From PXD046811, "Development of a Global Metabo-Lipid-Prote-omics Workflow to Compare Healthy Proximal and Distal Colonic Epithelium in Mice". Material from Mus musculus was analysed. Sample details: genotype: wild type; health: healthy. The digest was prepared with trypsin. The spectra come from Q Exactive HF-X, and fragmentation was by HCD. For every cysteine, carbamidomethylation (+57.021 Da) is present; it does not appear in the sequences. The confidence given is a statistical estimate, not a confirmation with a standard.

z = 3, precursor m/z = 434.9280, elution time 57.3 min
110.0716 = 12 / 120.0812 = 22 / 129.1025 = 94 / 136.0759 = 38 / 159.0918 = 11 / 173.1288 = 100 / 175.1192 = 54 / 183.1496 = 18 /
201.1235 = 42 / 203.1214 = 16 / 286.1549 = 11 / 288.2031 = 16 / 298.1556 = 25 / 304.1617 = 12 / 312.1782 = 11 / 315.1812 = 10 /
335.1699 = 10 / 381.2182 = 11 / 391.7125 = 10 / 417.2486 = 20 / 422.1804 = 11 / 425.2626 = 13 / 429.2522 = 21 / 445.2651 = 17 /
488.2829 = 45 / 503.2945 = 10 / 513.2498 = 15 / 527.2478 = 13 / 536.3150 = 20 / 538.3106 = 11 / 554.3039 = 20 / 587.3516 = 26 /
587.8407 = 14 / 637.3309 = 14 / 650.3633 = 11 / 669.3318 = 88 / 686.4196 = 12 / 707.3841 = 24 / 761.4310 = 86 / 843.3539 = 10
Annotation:
175.1192 y1 +R
536.3150 y4 +LFT
761.4310 y6 +PQ
381.2182 y6++
445.2651 y7++ +K
538.3106 y8++ +W
587.8407 y9++ +V
429.2522 precursor-NH3+++
120.0812 Imm-F
159.0918 Imm-W
Candidate peptides: {"KVWKPQLFTR": "99%"}
Modified residues: none
Error: +1.0 ppm
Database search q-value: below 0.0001
From protein: Large ribosomal subunit protein bL28m (Mrpl28, Q9D1B9)
Residues: 103-112
Organism: Mus musculus
Precursor neutral mass: 1301.762 Da
Probable second peptide in the scan: GSSAADKVVAEIR (3+), giving y2 288.2031, y3 417.2486, y4 488.2829, y5 587.3516, y6 686.4196